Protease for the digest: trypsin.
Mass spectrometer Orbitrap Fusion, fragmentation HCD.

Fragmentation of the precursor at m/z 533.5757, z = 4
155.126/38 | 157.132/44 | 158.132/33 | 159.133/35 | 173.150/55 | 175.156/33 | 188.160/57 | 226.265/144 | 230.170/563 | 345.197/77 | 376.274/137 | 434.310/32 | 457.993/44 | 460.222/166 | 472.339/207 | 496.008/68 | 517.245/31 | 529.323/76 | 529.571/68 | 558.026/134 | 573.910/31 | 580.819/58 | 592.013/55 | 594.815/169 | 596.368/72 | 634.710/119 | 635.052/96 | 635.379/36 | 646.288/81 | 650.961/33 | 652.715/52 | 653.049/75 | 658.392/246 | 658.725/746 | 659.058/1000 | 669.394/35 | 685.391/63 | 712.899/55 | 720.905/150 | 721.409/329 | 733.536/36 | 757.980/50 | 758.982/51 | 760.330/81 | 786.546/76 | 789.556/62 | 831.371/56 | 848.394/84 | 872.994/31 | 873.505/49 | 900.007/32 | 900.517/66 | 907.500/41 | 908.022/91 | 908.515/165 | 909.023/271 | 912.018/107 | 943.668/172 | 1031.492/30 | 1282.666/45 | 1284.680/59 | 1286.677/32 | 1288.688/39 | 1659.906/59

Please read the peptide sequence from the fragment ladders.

A neutral mass of 2130.274 Da follows from the precursor at m/z 533.5757 with charge 4+.

The y series goes from the C-terminus, and its starting value is water plus a proton (19.018):
y1 376.274: +357.256 = K(+229.16)
y2 733.536: +357.262 = K(+229.16)
y4 943.668: +210.132 = a gap that could be L/I + P
Delta mass, final y ion to intact peptide (MH+): 1187.61 = a stretch that the mass alone does not identify

b ladder from the N-terminus, baseline proton = 1.007:
b1 345.197: +344.190 = D with the terminal +229.16
b2 460.222: +115.025 = D
b3 517.245: +57.023 = G
b4 646.288: +129.043 = E
b5 760.330: +114.042 = N
b6 831.371: +71.041 = A

From b 831.371, y 943.668 and the neutral mass: 357.25 = K(+229.16)

Result: (tmt)-DDGENAK(tmt)(210.132 Da)K(tmt)K(tmt), incomplete where a mass is shown.

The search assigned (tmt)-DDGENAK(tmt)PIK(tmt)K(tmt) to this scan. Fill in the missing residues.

210.132 Da is PI, whose residues add up to 210.137.
Whole peptide: calculated 2130.282 Da, measured 2130.274.

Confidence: 0.99
What each peak is:
m/z 230.170: intact tag
m/z 345.197: b(1)
m/z 376.274: y(1)
m/z 434.310: y(5)(3+)
m/z 457.993: y(6)(3+)
m/z 460.222: b(2)
m/z 472.339: y(4)(2+)
m/z 496.008: y(7)(3+)
m/z 517.245: b(3)
m/z 529.323: precursor-NH3(4+)
m/z 529.571: precursor-NH3(4+) isotope
m/z 558.026: y(9)(3+)
m/z 594.815: b(7)(2+)
m/z 596.368: y(10)(3+)
m/z 646.288: b(4)
m/z 650.961: y(5)(2+)
m/z 733.536: y(2)
m/z 760.330: b(5)
m/z 831.371: b(6)
m/z 943.668: y(4)